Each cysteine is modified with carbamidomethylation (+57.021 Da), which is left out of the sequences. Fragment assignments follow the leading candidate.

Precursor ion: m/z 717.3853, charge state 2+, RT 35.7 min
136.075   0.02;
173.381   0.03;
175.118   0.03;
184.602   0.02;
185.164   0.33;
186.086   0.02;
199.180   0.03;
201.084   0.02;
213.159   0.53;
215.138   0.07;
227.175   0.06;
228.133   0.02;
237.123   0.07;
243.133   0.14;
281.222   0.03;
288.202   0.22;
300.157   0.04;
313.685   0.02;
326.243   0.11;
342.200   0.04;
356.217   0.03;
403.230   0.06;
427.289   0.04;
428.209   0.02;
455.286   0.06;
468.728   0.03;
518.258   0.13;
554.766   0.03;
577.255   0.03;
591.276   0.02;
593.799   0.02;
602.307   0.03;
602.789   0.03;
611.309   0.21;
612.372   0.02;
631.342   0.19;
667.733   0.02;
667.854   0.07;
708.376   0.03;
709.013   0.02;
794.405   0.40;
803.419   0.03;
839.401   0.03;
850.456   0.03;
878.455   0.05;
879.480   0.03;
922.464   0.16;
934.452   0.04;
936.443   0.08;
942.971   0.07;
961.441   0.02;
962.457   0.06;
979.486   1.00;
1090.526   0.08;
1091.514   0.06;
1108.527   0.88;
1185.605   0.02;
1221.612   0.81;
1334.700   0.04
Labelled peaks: immonium Y (136.075), y1 (175.118), a2 (185.164), internal-GQ (186.086), internal-LL-CO (199.180), b2 (213.159), internal-LE-CO (215.138), internal-LL (227.175), internal-LE (243.133), y2 (288.202), internal-LEG (300.157), b3 (326.243), internal-LLE (356.217), y3 (403.230), a4 (427.289), b4 (455.286), y4 (518.258), y9^2 (554.766), y10-H2O^2 (602.307), y10-NH3^2 (602.789), y10^2 (611.309), y5 (631.342), y11^2 (667.854), p-H2O^2 (708.376), y6 (794.405), y7 (922.464), y8-NH3 (962.457), y8 (979.486), y9-H2O (1090.526), y9 (1108.527), y10 (1221.612), y11 (1334.700)
Sequence: VLLEGQYLDDLR
Probability: 99%
Lower-ranked matches: none
Modifications: none | Molecular formula: C64H104N16O21 | Explained intensity: 87% | Bonds covered: 11 of 11 | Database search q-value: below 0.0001 | From protein: Anaerobic sulfite reductase subunit B (asrB, A0A0D8FXQ2) | Organism: Ferrimicrobium acidiphilum | Order not fixed by the main ion series: none

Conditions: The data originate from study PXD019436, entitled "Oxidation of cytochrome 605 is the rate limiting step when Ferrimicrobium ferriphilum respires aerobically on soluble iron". Species of origin: Ferrimicrobium acidiphilum DSM 19497. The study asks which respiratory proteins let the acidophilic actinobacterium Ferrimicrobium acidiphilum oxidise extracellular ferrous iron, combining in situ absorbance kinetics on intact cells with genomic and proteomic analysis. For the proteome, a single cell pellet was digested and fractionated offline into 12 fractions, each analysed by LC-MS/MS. Conditions of this sample: strain: DSM 19497; material: cells. The digest was prepared with trypsin. Data were collected with HCD fragmentation on Orbitrap Fusion.